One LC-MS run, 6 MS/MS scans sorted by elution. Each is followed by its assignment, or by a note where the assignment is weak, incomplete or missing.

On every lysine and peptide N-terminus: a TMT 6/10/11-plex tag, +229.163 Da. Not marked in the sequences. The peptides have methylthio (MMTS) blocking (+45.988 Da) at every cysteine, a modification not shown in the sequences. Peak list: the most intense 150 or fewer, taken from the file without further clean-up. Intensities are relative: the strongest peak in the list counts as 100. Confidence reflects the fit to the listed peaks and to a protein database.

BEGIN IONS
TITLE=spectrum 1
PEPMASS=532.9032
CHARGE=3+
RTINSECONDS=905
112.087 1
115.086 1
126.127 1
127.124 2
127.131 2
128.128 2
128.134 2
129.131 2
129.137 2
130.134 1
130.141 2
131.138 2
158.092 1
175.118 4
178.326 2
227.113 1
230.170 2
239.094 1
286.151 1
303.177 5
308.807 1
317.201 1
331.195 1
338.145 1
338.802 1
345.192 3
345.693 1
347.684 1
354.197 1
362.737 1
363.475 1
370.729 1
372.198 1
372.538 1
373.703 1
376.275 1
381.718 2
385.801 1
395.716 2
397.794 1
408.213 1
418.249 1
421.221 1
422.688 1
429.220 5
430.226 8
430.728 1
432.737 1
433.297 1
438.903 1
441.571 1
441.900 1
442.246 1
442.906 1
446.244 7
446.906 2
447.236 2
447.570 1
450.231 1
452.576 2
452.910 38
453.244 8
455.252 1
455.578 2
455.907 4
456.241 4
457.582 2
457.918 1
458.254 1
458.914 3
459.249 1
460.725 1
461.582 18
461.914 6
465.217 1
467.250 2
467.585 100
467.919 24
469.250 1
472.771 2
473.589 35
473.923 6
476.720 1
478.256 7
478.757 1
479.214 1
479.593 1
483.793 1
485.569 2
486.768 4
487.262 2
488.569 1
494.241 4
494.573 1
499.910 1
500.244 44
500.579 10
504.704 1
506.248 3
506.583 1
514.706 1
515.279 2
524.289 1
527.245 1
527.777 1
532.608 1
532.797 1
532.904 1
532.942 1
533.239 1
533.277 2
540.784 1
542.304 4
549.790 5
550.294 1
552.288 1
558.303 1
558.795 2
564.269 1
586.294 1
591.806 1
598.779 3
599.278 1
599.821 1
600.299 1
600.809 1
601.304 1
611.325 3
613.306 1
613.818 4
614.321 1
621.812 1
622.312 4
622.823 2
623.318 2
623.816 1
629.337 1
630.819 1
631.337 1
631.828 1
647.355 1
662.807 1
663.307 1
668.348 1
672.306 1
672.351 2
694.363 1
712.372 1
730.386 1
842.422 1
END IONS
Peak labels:
  175.12 y1 +R
  303.18 y2 +Q
  317.20 b1 +S
  446.24 b2 +E
  345.19 b4^2+ +SR
  395.72 b5^2+ +T
  479.21 b6^2+ +S(+79.97)
  564.27 b8^2+ +LG
  158.09 y1-NH3
  286.15 y2-NH3
  372.20 y3-H3PO4
  429.22 y4-H3PO4
  542.30 y5-H3PO4
  672.35 b4-NH3
  430.23 b6-H3PO4^2+
  486.77 b7-H3PO4^2+
  527.25 b7-NH3^2+
  515.28 b8-H3PO4^2+
  598.78 b9-H3PO4^2+
  662.81 b10-H3PO4^2+
  418.25 a2
  500.24 precursor-H3PO4^3+
  532.90 precursor^3+
  112.09 immonium R-NH3
  230.17 cleaved tag
  126.13 reporter ion
  127.12 reporter ion
  127.13 reporter ion
  128.13 reporter ion
  128.13 reporter ion
  129.13 reporter ion
  129.14 reporter ion
  130.13 reporter ion
  130.14 reporter ion
  131.14 reporter ion
  345.69 b4^2+ isotope
  430.73 b6-H3PO4^2+ isotope
  500.58 precursor-H3PO4^3+ isotope
  533.24 precursor^3+ isotope
  599.28 b9-H3PO4^2+ isotope
  663.31 b10-H3PO4^2+ isotope
First choice: SESRTS(+79.97)LGS(+79.97)QR
Match probability: 0.90
Could also be: SESRT(+79.97)SLGS(+79.97)QR 0.10
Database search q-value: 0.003
Residues whose order the peaks leave open: S3-R4, L7-G8

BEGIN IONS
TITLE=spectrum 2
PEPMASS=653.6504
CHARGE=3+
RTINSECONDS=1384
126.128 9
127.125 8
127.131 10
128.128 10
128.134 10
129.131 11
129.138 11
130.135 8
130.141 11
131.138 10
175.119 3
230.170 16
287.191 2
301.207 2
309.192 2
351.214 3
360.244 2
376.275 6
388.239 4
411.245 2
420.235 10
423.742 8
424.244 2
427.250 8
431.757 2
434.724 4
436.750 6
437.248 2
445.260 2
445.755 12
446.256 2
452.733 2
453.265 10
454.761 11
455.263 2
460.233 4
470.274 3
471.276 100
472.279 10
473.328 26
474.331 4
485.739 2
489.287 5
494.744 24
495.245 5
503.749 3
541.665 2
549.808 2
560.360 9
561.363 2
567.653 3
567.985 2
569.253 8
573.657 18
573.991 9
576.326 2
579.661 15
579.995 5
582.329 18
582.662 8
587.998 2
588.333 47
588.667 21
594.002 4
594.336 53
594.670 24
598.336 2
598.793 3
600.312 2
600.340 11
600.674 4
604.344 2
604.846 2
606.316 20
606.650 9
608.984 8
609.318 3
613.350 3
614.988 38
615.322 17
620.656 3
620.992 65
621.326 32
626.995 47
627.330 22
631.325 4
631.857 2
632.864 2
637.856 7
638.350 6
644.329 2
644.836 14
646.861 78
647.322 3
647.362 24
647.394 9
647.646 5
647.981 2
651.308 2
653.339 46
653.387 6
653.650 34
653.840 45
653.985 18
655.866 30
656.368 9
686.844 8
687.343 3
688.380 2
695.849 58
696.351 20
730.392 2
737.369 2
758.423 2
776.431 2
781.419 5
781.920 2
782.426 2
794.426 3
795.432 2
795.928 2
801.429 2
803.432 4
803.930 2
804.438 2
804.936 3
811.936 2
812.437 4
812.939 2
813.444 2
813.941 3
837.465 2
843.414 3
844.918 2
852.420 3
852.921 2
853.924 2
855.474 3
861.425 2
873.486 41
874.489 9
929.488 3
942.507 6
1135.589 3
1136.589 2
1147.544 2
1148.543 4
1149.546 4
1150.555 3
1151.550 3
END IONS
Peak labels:
  376.28 y1 +K
  473.33 y2 +P
  560.36 y3 +S
  647.39 y4 +S
  776.43 y5 +E
  873.49 y6 +P
  598.79 y8^2+ +RS(+79.97)
  647.32 y9^2+ +P
  695.85 y10^2+ +P
  287.19 b1 +G
  388.24 b2 +T
  569.25 b3 +T(+79.97)
  460.23 b6^2+ +PPR
  758.42 y5-H2O
  855.47 y6-H2O
  942.51 y7-H3PO4
  549.81 y8-H3PO4^2+
  598.34 y9-H3PO4^2+
  646.86 y10-H3PO4^2+
  686.84 y10-H2O^2+
  737.37 y11-H3PO4^2+
  471.28 b3-H3PO4
  411.25 b6-H3PO4^2+
  494.74 b7-H3PO4^2+
  651.31 b10-H3PO4^2+
  360.24 a2
  620.99 precursor-H3PO4^3+
  647.65 precursor-H2O^3+
  653.65 precursor^3+
  351.21 PPR internal
  230.17 cleaved tag
  126.13 reporter ion
  127.13 reporter ion
  127.13 reporter ion
  128.13 reporter ion
  128.13 reporter ion
  129.13 reporter ion
  129.14 reporter ion
  130.14 reporter ion
  130.14 reporter ion
  131.14 reporter ion
  472.28 b3-H3PO4 isotope
  474.33 y2 isotope
  495.25 b7-H3PO4^2+ isotope
  561.36 y3 isotope
  621.33 precursor-H3PO4^3+ isotope
  647.36 y10-H3PO4^2+ isotope
  647.98 precursor-H2O^3+ isotope
  653.99 precursor^3+ isotope
  687.34 y10-H2O^2+ isotope
  696.35 y10^2+ isotope
  874.49 y6 isotope
First choice: GTT(+79.97)PPRS(+79.97)PESSPK
Match probability: 0.99
Could also be: -
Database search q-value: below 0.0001
Residues whose order the peaks leave open: none

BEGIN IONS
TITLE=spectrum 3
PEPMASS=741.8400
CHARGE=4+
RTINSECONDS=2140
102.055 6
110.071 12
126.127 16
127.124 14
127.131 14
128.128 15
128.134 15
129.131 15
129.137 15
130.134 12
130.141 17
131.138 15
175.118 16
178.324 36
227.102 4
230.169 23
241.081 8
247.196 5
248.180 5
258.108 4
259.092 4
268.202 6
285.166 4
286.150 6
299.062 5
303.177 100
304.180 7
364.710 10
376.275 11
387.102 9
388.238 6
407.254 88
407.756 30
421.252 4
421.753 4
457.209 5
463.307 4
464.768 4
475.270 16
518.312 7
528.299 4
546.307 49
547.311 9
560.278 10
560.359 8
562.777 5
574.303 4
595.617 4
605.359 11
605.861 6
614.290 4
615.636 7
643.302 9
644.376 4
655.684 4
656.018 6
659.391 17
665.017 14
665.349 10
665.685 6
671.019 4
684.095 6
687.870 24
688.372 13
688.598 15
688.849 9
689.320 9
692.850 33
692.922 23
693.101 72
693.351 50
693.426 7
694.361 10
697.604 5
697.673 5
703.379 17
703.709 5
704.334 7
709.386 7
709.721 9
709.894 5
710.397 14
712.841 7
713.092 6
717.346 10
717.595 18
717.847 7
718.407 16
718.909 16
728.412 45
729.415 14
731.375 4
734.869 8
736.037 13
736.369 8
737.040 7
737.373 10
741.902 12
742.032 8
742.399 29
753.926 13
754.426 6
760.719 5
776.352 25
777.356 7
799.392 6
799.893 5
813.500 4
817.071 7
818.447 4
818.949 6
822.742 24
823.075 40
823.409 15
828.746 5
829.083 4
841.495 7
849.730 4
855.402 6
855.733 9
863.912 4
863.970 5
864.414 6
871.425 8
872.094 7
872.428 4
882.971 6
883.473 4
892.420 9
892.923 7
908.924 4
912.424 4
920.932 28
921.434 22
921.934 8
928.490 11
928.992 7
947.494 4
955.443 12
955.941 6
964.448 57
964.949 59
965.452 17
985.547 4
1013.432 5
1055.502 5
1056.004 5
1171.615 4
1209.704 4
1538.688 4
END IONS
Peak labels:
  175.12 y1 +R
  303.18 y2 +Q
  560.28 y5 +AAD
  689.32 y6 +E
  776.35 y7 +S
  457.21 y8^2+ +H
  1013.43 y16^2+
  388.24 b2 +SA
  475.27 b3 +S
  546.31 b4 +A
  659.39 b5 +L
  285.17 y2-H2O
  286.15 y2-NH3
  734.87 y11-H3PO4^2+
  799.39 y12-H3PO4^2+
  863.91 y13-H3PO4^2+
  892.42 y14-H3PO4^2+
  920.93 y15-H3PO4^2+
  964.45 y16-H3PO4^2+
  528.30 b4-H2O
  728.41 b6-H3PO4
  841.50 b7-H3PO4
  985.55 b9-H3PO4
  1171.62 b11-H3PO4
  518.31 a4
  717.35 precursor-H3PO4^4+
  258.11 AAD internal
  102.06 immonium E
  110.07 immonium H
  230.17 cleaved tag
  126.13 reporter ion
  127.12 reporter ion
  127.13 reporter ion
  128.13 reporter ion
  128.13 reporter ion
  129.13 reporter ion
  129.14 reporter ion
  130.13 reporter ion
  130.14 reporter ion
  131.14 reporter ion
  304.18 y2 isotope
  547.31 b4 isotope
  717.60 precursor-H3PO4^4+ isotope
  717.85 precursor-H3PO4^4+ 2nd isotope
  729.42 b6-H3PO4 isotope
  777.36 y7 isotope
  799.89 y12-H3PO4^2+ isotope
  864.41 y13-H3PO4^2+ isotope
  892.92 y14-H3PO4^2+ isotope
  921.43 y15-H3PO4^2+ isotope
  921.93 y15-H3PO4^2+ 2nd isotope
  964.95 y16-H3PO4^2+ isotope
  965.45 y16-H3PO4^2+ 2nd isotope
First choice: SASALS(+79.97)ISGGEEKS(+79.97)EHSEAADQR
Match probability: 0.99
Could also be: -
Residues whose order the peaks leave open: S1-A2, S6-I7, S8-E15, A19-D21

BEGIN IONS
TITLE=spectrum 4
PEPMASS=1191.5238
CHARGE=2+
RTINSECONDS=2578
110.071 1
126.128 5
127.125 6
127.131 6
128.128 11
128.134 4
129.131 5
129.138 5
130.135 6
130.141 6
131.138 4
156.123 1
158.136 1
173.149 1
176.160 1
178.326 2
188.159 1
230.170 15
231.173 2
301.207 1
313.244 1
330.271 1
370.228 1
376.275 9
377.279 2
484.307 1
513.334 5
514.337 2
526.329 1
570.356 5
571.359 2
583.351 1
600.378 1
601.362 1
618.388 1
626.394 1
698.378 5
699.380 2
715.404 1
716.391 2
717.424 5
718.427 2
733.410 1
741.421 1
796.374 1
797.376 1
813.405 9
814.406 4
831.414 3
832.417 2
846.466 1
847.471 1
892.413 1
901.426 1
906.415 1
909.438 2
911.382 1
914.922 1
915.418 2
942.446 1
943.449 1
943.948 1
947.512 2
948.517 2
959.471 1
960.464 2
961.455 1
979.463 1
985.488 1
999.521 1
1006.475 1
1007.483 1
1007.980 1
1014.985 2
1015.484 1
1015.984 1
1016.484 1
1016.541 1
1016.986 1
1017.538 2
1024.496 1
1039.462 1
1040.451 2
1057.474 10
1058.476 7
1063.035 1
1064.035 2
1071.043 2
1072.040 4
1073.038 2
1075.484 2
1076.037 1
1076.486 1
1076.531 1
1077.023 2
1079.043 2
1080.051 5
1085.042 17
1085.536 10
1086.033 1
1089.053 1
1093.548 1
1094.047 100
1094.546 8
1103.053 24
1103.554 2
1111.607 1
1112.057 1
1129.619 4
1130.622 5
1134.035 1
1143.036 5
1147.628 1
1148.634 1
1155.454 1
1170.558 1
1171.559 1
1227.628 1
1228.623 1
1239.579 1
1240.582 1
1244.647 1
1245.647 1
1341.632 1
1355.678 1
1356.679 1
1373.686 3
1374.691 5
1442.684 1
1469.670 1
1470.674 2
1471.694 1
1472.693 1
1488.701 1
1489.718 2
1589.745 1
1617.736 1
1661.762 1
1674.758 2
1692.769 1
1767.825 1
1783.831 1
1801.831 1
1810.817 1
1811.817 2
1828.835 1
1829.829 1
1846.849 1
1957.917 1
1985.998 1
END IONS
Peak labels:
  376.28 y1 +K
  513.33 y2 +H
  570.36 y3 +G
  717.42 y4 +F
  846.47 y5 +E
  947.51 y6 +T
  301.21 b1 +A
  911.38 b6
  1155.45 b8 +ED
  1016.54 y7-H3PO4
  1129.62 y8-H3PO4
  1244.65 y9-H3PO4
  1373.69 y10-H3PO4
  370.23 b2-H3PO4
  526.33 b3-H3PO4
  583.35 b4-H3PO4
  698.38 b5-H3PO4
  813.41 b6-H3PO4
  942.45 b7-H3PO4
  1057.47 b8-H3PO4
  1170.56 b9-H3PO4
  110.07 immonium H
  230.17 cleaved tag
  126.13 reporter ion
  127.13 reporter ion
  127.13 reporter ion
  128.13 reporter ion
  128.13 reporter ion
  129.13 reporter ion
  129.14 reporter ion
  130.14 reporter ion
  130.14 reporter ion
  131.14 reporter ion
  231.17 cleaved tag isotope
  377.28 y1 isotope
  514.34 y2 isotope
  571.36 y3 isotope
  699.38 b5-H3PO4 isotope
  718.43 y4 isotope
  814.41 b6-H3PO4 isotope
  847.47 y5 isotope
  943.45 b7-H3PO4 isotope
  948.52 y6 isotope
  1058.48 b8-H3PO4 isotope
  1130.62 y8-H3PO4 isotope
  1171.56 b9-H3PO4 isotope
  1245.65 y9-H3PO4 isotope
First choice: AS(+79.97)RGDDEDIS(+79.97)TEFGHK
Match probability: 0.98
Could also be: -
Residues whose order the peaks leave open: S2-D6, E7-D8, I9-S10

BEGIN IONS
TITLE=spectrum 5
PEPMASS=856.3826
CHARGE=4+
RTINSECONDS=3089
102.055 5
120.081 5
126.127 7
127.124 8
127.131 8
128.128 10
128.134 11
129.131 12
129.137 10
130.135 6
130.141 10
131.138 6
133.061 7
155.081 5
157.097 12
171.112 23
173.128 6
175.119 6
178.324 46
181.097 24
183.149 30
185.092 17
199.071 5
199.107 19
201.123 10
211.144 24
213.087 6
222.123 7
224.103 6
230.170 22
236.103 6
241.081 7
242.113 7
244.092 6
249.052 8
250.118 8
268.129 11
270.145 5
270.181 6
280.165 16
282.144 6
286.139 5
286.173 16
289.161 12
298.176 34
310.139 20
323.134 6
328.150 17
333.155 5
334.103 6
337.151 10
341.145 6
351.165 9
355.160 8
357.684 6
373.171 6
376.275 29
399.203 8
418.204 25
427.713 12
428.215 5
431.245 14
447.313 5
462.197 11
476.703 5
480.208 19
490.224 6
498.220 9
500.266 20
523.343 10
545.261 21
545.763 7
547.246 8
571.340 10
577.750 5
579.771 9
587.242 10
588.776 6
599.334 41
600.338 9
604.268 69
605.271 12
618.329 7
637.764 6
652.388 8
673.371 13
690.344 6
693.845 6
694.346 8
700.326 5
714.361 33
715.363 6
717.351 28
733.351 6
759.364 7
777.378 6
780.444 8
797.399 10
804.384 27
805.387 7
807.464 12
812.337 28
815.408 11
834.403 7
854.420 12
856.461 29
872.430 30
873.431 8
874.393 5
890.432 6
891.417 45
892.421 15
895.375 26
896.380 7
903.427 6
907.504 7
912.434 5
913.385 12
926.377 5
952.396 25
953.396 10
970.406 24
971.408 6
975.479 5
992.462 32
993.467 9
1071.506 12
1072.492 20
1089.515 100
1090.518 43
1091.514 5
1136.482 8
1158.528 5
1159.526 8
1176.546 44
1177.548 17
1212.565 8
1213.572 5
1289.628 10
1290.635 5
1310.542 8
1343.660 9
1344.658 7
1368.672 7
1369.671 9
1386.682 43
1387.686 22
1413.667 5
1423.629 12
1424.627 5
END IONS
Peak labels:
  133.06 y1 +N
  289.16 y2 +R
  418.20 y3 +E
  547.25 y4 +E
  604.27 y5 +G
  717.35 y6 +L
  804.38 y7 +S
  891.42 y8 +S
  992.46 y9 +T
  1089.52 y10 +P
  545.26 y10^2+
  1176.55 y11 +S
  588.78 y11^2+
  1289.63 y12 +L
  1386.68 y13 +P
  693.85 y13^2+
  431.25 b2 +SN
  812.34 b5 +S(+79.97)VD
  913.39 b6 +T
  970.41 b7 +G
  587.24 y5-NH3
  700.33 y6-NH3
  874.39 y8-NH3
  1071.51 y10-H2O
  1072.49 y10-NH3
  1158.53 y11-H2O
  1159.53 y11-NH3
  579.77 y11-H2O^2+
  1368.67 y13-H2O
  500.27 b3-H3PO4
  599.33 b4-H3PO4
  714.36 b5-H3PO4
  815.41 b6-H3PO4
  895.38 b6-H2O
  872.43 b7-H3PO4
  952.40 b7-H2O
  1136.48 b9-H2O
  1310.54 b11-H2O
  1343.66 b12-H3PO4
  1423.63 b12-H2O
  155.08 GP internal
  157.10 PS-CO internal
  171.11 LG internal
  173.13 SL-CO internal
  181.10 PT-H2O internal
  183.15 PL-CO internal
  185.09 PS internal
  199.11 PT internal
  201.12 SL internal
  211.14 PL internal
  224.10 GPS-H2O internal
  242.11 GPS internal
  268.13 SPT-H2O internal
  280.17 PLS-H2O internal
  286.14 SPT internal
  298.18 PLS internal
  310.14 PTE-H2O internal
  328.15 PTE internal
  373.17 VDTG internal
  102.06 immonium E
  230.17 cleaved tag
  126.13 reporter ion
  127.12 reporter ion
  127.13 reporter ion
  128.13 reporter ion
  128.13 reporter ion
  129.13 reporter ion
  129.14 reporter ion
  130.14 reporter ion
  130.14 reporter ion
  131.14 reporter ion
  545.76 y10^2+ isotope
  600.34 b4-H3PO4 isotope
  605.27 y5 isotope
  694.35 y13^2+ isotope
  715.36 b5-H3PO4 isotope
  805.39 y7 isotope
  873.43 b7-H3PO4 isotope
  892.42 y8 isotope
  896.38 b6-H2O isotope
  953.40 b7-H2O isotope
  971.41 b7 isotope
  993.47 y9 isotope
  1090.52 y10 isotope
  1091.51 y10 2nd isotope
  1177.55 y11 isotope
  1290.64 y12 isotope
  1344.66 b12-H3PO4 isotope
  1369.67 y13-H2O isotope
  1387.69 y13 isotope
  1424.63 b12-H2O isotope
First choice: SNS(+79.97)VDTGPSSSLST(+79.97)PTEPLSPTSSLGEERN
Match probability: 0.40
Could also be: SNS(+79.97)VDTGPS(+79.97)SSLSTPTEPLSPTSSLGEERN 0.15; SNS(+79.97)VDTGPSSSLS(+79.97)TPTEPLSPTSSLGEERN 0.15; SNS(+79.97)VDTGPSSS(+79.97)LSTPTEPLSPTSSLGEERN 0.10

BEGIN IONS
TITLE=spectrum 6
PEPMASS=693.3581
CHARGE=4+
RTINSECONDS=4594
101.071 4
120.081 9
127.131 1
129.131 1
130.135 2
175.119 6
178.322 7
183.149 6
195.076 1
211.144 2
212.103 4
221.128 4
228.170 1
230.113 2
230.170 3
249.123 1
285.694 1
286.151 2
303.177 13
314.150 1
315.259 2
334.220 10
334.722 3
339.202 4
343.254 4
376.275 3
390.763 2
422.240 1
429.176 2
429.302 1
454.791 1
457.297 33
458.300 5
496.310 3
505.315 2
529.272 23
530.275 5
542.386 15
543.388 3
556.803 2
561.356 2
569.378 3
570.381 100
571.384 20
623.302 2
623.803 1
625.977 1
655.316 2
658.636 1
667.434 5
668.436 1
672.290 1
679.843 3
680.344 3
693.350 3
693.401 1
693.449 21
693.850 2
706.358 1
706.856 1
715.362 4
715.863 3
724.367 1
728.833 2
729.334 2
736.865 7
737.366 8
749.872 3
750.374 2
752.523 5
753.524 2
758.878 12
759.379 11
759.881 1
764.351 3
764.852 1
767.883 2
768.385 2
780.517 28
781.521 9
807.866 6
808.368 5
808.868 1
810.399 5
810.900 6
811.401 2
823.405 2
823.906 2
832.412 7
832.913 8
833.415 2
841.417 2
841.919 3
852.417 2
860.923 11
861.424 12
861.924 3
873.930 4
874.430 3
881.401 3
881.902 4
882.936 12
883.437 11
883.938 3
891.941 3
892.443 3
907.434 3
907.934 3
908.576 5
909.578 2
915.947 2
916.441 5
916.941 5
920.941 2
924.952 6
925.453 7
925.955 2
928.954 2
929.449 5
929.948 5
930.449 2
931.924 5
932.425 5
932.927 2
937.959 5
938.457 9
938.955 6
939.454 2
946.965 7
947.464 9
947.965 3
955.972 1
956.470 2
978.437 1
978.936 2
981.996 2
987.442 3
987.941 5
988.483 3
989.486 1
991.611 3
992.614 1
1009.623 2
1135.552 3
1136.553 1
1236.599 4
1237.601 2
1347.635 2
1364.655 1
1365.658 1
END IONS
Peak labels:
  175.12 y1 +R
  303.18 y2 +Q
  529.27 y4 +PE
  672.29 y10^2+
  728.83 y11^2+ +L
  764.35 y12^2+ +A
  807.87 y13^2+ +S
  881.40 y14^2+ +F
  931.92 y15^2+ +T
  343.25 b1 +I
  457.30 b2 +N
  570.38 b3 +L
  667.43 b4 +P
  780.52 b5 +I
  908.58 b6 +Q
  1009.62 b7 +T
  286.15 y2-NH3
  623.30 y10-H3PO4^2+
  679.84 y11-H3PO4^2+
  715.36 y12-H3PO4^2+
  758.88 y13-H3PO4^2+
  832.41 y14-H3PO4^2+
  882.94 y15-H3PO4^2+
  946.97 y16-H3PO4^2+
  987.44 y16-NH3^2+
  991.61 b7-H2O
  315.26 a1
  429.30 a2
  542.39 a3
  752.52 a5
  183.15 LP-CO internal
  211.14 LP internal
  212.10 QT-H2O internal
  221.13 TF-CO internal
  230.11 QT internal
  249.12 TF internal
  339.20 PIQ internal
  101.07 immonium Q
  120.08 immonium F
  230.17 cleaved tag
  127.13 reporter ion
  129.13 reporter ion
  130.14 reporter ion
  458.30 b2 isotope
  530.28 y4 isotope
  543.39 a3 isotope
  571.38 b3 isotope
  623.80 y10-H3PO4^2+ isotope
  668.44 b4 isotope
  680.34 y11-H3PO4^2+ isotope
  715.86 y12-H3PO4^2+ isotope
  729.33 y11^2+ isotope
  753.52 a5 isotope
  759.38 y13-H3PO4^2+ isotope
  759.88 y13-H3PO4^2+ 2nd isotope
  764.85 y12^2+ isotope
  781.52 b5 isotope
  808.37 y13^2+ isotope
  808.87 y13^2+ 2nd isotope
  832.91 y14-H3PO4^2+ isotope
  833.42 y14-H3PO4^2+ 2nd isotope
  881.90 y14^2+ isotope
  883.44 y15-H3PO4^2+ isotope
  883.94 y15-H3PO4^2+ 2nd isotope
  909.58 b6 isotope
  932.43 y15^2+ isotope
  932.93 y15^2+ 2nd isotope
  947.46 y16-H3PO4^2+ isotope
  947.97 y16-H3PO4^2+ 2nd isotope
  987.94 y16-NH3^2+ isotope
  992.61 b7-H2O isotope
First choice: INLPIQTFSALNFRETS(+79.97)PEQR
Match probability: 0.95
Could also be: -
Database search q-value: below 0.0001
Residues whose order the peaks leave open: N12-S17, P18-E19

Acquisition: Taxon: Mus musculus. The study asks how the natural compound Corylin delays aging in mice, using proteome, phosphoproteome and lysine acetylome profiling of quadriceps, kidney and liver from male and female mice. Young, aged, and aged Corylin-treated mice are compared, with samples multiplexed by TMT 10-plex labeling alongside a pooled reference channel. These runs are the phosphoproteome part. Sample details: strain: C57BL/6J; material: quadriceps muscle; extract: TiO2 phosphopeptide enrichment (acetyl-lysine flow-through); sex: female; mixed groups: young, aged, aged + Corylin, pooled reference. enzyme=trypsin. Which instrument? Orbitrap Fusion Lumos.